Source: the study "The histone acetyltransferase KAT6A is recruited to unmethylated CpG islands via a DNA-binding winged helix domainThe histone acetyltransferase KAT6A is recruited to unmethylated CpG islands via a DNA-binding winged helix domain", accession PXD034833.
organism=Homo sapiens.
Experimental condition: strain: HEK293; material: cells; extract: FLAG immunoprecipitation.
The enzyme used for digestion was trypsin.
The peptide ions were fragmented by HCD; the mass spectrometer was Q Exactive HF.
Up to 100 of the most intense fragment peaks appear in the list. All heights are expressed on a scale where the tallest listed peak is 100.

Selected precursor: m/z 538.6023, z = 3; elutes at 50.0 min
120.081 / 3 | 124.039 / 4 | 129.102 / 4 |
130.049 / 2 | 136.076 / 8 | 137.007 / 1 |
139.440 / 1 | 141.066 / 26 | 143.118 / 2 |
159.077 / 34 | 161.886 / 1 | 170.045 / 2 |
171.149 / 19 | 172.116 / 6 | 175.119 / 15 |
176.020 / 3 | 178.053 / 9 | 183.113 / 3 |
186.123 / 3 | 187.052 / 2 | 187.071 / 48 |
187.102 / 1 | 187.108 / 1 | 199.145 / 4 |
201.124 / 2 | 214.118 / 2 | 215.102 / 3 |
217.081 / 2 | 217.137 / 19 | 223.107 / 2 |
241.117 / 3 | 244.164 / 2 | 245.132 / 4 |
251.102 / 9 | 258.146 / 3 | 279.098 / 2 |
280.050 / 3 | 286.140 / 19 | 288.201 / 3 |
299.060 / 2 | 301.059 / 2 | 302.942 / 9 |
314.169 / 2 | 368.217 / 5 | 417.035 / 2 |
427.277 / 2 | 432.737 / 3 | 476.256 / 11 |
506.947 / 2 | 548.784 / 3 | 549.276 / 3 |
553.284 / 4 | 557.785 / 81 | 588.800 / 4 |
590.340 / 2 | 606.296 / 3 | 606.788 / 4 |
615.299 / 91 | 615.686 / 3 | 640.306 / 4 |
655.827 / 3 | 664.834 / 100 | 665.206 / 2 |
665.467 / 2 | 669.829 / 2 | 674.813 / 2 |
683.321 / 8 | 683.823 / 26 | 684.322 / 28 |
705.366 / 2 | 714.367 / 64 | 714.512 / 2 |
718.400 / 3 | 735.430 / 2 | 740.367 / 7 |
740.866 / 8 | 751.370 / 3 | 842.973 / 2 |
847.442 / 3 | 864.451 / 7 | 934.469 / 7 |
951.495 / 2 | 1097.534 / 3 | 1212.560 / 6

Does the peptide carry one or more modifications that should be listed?
No modification to report.

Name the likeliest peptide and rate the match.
{"GEVVDYSEQYRIR": 0.99}

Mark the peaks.
imm(Y) 136.076; a2 159.077; VV-CO internal 171.149; y1 175.119; b2 187.071; VD-CO internal 187.108; VV internal 199.145; VD internal 215.102; SE internal 217.081; YS-CO internal 223.107; YS internal 251.102; a3 258.146; DY internal 279.098; b3 286.140; y2 288.201; VVD internal 314.169; y5++ 368.217; y3-NH3 427.277; y6++ 432.737; y7++ 476.256; y8-H2O++ 548.784; y8-NH3++ 549.276; y8++ 557.785; y4-NH3 590.340; y9-H2O++ 606.296; y9-NH3++ 606.788; y9++ 615.299; y10-H2O++ 655.827; y10++ 664.834; y11-H2O++ 705.366; y11++ 714.367; y5-NH3 718.400; y5 735.430; y6-NH3 847.442; y7-NH3 934.469; y7 951.495; y8-NH3 1097.534; y9-NH3 1212.560

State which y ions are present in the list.
y1, y2, y5, y6, y7, y8, y9, y10 and y11.

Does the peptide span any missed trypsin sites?
missed=1; after R11.